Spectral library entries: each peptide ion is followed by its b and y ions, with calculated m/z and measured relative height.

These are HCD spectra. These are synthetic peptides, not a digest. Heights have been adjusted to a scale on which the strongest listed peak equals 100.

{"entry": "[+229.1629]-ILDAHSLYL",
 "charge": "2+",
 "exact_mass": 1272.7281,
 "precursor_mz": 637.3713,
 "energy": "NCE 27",
 "mz_values": [295.165, 343.254, 390.234, 408.249, 433.750, 490.292, 495.281, 571.365, 571.824, 632.340, 642.402, 703.377, 779.461, 866.493, 979.577],
 "intensity_values": [14, 1, 26, 2, 100, 90, 2, 31, 80, 1, 11, 5, 9, 4, 3],
 "ann": ["y2", "b1", "b5(2+)", "y3", "b6(2+)", "b7(2+)", "y4", "b3", "b8(2+)", "y5", "b4", "y6", "b5", "b6", "b7"]}

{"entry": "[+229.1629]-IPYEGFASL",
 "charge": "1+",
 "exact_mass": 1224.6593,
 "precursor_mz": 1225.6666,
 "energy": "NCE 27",
 "mz_values": [343.254, 440.307, 494.261, 603.370, 623.304, 732.413, 789.434, 883.420, 936.503, 1007.540, 1094.572],
 "intensity_values": [89, 4, 2, 13, 4, 33, 11, 100, 23, 26, 16],
 "ann": ["b1", "b2", "y5", "b3", "y6", "b4", "b5", "y8", "b6", "b7", "b8"]}

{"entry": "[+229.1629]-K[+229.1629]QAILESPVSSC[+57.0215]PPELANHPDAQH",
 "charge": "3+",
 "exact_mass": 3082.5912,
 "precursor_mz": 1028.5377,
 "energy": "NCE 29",
 "mz_values": [156.077, 355.172, 393.766, 450.308, 506.850, 567.252, 571.371, 587.428, 614.789, 614.887, 663.315, 704.311, 712.948, 743.331, 756.464, 799.980, 818.354, 830.363, 879.995, 889.391, 899.608, 928.423, 971.939, 1002.475, 1012.692, 1041.569, 1098.111, 1141.734, 1228.571, 1228.767, 1259.180, 1325.623, 1424.888, 1758.982],
 "intensity_values": [33, 12, 8, 13, 19, 42, 42, 8, 5, 61, 100, 10, 51, 10, 43, 20, 8, 9, 63, 13, 10, 11, 4, 10, 8, 4, 7, 17, 10, 15, 8, 61, 8, 4],
 "ann": ["y1", "y3", "b3(2+)", "b4(2+)", "b5(2+)", "y5", "b6(2+)", "b1", "y11(2+)", "b7(2+)", "y12(2+)", "y6", "b9(2+)", "y13(2+)", "b10(2+)", "b11(2+)", "y7", "y15(2+)", "b12(2+)", "y8", "b4", "y17(2+)", "y18(2+)", "y9", "b5", "b15(2+)", "b16(2+)", "b6", "y11", "b7", "b19(2+)", "y12", "b9", "b12"]}

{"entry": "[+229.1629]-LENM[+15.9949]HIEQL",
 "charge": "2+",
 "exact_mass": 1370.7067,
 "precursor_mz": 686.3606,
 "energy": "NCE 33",
 "mz_values": [132.102, 260.160, 343.254, 389.203, 435.721, 472.297, 492.263, 556.784, 586.340, 620.813, 639.346, 733.375, 870.434, 983.518, 1112.561],
 "intensity_values": [4, 14, 5, 8, 100, 7, 41, 79, 14, 42, 3, 28, 33, 12, 6],
 "ann": ["y1", "y2", "b1", "y3", "b5(2+)", "b2", "b6(2+)", "b7(2+)", "b3", "b8(2+)", "y5", "b4", "b5", "b6", "b7"]}

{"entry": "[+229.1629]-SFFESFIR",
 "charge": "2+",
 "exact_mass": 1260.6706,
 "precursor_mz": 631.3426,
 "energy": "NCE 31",
 "mz_values": [175.119, 288.203, 317.202, 435.271, 464.271, 522.303, 611.339, 651.346, 740.382, 798.414, 827.414, 945.483, 974.482, 1087.566],
 "intensity_values": [100, 6, 24, 4, 17, 68, 17, 7, 66, 16, 56, 27, 86, 43],
 "ann": ["y1", "y2", "b1", "y3", "b2", "y4", "b3", "y5", "b4", "y6", "b5", "y7", "b6", "b7"]}

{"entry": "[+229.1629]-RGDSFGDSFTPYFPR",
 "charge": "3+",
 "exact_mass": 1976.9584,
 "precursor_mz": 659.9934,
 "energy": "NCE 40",
 "mz_values": [175.119, 193.639, 222.150, 272.172, 279.664, 323.180, 340.182, 386.271, 396.714, 419.240, 425.224, 443.293, 482.738, 526.254, 558.320, 582.303, 599.788, 645.352, 650.312, 679.356, 698.838, 780.404, 792.420, 849.442, 927.472, 964.469, 1014.504, 1051.501, 1129.531, 1186.553, 1198.569, 1299.617, 1420.653],
 "intensity_values": [20, 2, 2, 22, 52, 8, 11, 5, 4, 18, 8, 2, 100, 28, 12, 29, 10, 3, 7, 86, 2, 19, 3, 6, 9, 32, 16, 11, 2, 5, 3, 1, 3],
 "ann": ["y1", "b1(2+)", "b2(2+)", "y2", "b3(2+)", "b4(2+)", "y5(2+)", "b1", "b5(2+)", "y3", "b6(2+)", "b2", "b7(2+)", "b8(2+)", "b3", "y4", "b9(2+)", "b4", "b10(2+)", "y5", "b11(2+)", "y6", "b5", "b6", "y7", "b7", "y8", "b8", "y9", "y10", "b9", "b10", "y12"]}

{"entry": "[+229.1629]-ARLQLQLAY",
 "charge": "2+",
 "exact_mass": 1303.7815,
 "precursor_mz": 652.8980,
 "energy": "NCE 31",
 "mz_values": [182.081, 253.118, 349.729, 366.202, 406.271, 457.308, 470.301, 526.843, 562.361, 570.393, 698.451, 811.535, 939.594, 1004.589, 1052.678, 1123.715],
 "intensity_values": [12, 11, 4, 1, 7, 2, 79, 88, 100, 2, 4, 6, 28, 1, 12, 7],
 "ann": ["y1", "y2", "b4(2+)", "y3", "b5(2+)", "b2", "b6(2+)", "b7(2+)", "b8(2+)", "b3", "b4", "b5", "b6", "y8", "b7", "b8"]}

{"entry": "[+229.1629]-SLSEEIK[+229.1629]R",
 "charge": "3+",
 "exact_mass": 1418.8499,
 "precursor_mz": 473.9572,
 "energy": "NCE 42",
 "mz_values": [175.119, 266.692, 317.202, 323.234, 387.755, 430.286, 452.277, 495.793, 517.318, 532.377, 552.335, 623.376, 646.361, 774.503, 775.404, 888.488, 903.546, 990.578],
 "intensity_values": [100, 3, 41, 28, 24, 40, 3, 9, 40, 3, 7, 24, 48, 2, 39, 7, 2, 5],
 "ann": ["y1", "y2(2+)", "b1", "y3(2+)", "y4(2+)", "b2", "y5(2+)", "y6(2+)", "b3", "y2", "y7(2+)", "b7(2+)", "b4", "y4", "b5", "b6", "y5", "y6"]}

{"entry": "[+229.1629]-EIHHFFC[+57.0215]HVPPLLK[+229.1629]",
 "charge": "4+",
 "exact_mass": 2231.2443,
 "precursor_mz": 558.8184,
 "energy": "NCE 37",
 "mz_values": [350.252, 359.213, 373.711, 376.276, 398.778, 446.552, 447.245, 472.297, 489.360, 520.779, 600.795, 602.444, 609.356, 669.324, 699.497, 718.858, 746.415, 796.549, 812.455, 893.483, 1040.552, 1200.582],
 "intensity_values": [39, 10, 32, 45, 100, 4, 28, 17, 80, 37, 57, 44, 57, 43, 94, 7, 27, 54, 2, 20, 18, 10],
 "ann": ["y4(2+)", "b1", "b4(2+)", "y1", "y5(2+)", "b8(3+)", "b5(2+)", "b2", "y2", "b6(2+)", "b7(2+)", "y3", "b3", "b8(2+)", "y4", "b9(2+)", "b4", "y5", "y11(2+)", "b5", "b6", "b7"]}

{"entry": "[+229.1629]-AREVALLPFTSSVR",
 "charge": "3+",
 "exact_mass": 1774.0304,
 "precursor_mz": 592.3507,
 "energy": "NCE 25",
 "mz_values": [175.119, 229.158, 293.679, 343.213, 378.732, 397.214, 435.274, 448.251, 453.756, 491.816, 540.342, 549.299, 613.877, 664.400, 696.367, 707.916, 737.922, 751.432, 756.457, 793.420, 869.541, 906.504, 982.625],
 "intensity_values": [10, 3, 4, 3, 5, 46, 19, 3, 5, 100, 5, 12, 7, 3, 9, 3, 1, 3, 2, 48, 6, 2, 13],
 "ann": ["y1", "b2(2+)", "b3(2+)", "b4(2+)", "b5(2+)", "y7(2+)", "b6(2+)", "y4", "y8(2+)", "b7(2+)", "b8(2+)", "y5", "b9(2+)", "b10(2+)", "y6", "b11(2+)", "y13(2+)", "b12(2+)", "b5", "y7", "b6", "y8", "b7"]}

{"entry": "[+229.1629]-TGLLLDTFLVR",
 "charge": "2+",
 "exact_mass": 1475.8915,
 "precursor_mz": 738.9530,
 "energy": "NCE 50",
 "mz_values": [175.119, 274.187, 331.218, 387.271, 388.239, 501.323, 534.340, 614.407, 635.388, 727.492, 750.414, 842.518, 863.499, 943.566],
 "intensity_values": [100, 14, 24, 7, 42, 59, 5, 42, 23, 7, 2, 27, 1, 3],
 "ann": ["y1", "y2", "b1", "y3", "b2", "b3", "y4", "b4", "y5", "b5", "y6", "b6", "y7", "b7"]}

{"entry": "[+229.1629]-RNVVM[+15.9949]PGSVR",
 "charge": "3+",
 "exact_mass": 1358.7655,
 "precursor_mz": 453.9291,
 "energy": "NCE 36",
 "mz_values": [175.119, 193.639, 250.661, 258.150, 274.187, 300.195, 349.729, 361.219, 418.241, 423.247, 500.284, 515.294, 543.800, 662.329, 698.451],
 "intensity_values": [77, 10, 30, 28, 5, 26, 28, 6, 21, 16, 10, 100, 13, 6, 8],
 "ann": ["y1", "b1(2+)", "b2(2+)", "y5(2+)", "y2", "b3(2+)", "b4(2+)", "y3", "y4", "b5(2+)", "b7(2+)", "y5", "b8(2+)", "y6", "b4"]}

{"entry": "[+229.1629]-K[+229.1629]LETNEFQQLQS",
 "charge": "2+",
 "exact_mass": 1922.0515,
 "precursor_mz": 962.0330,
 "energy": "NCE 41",
 "mz_values": [106.050, 234.108, 587.348, 587.428, 660.882, 700.512, 724.911, 788.940, 829.555, 930.602, 1044.645, 1173.688, 1320.756, 1448.815],
 "intensity_values": [7, 6, 100, 41, 29, 15, 21, 2, 23, 6, 18, 19, 7, 3],
 "ann": ["y1", "y2", "b6(2+)", "b1", "b7(2+)", "b2", "b8(2+)", "b9(2+)", "b3", "b4", "b5", "b6", "b7", "b8"]}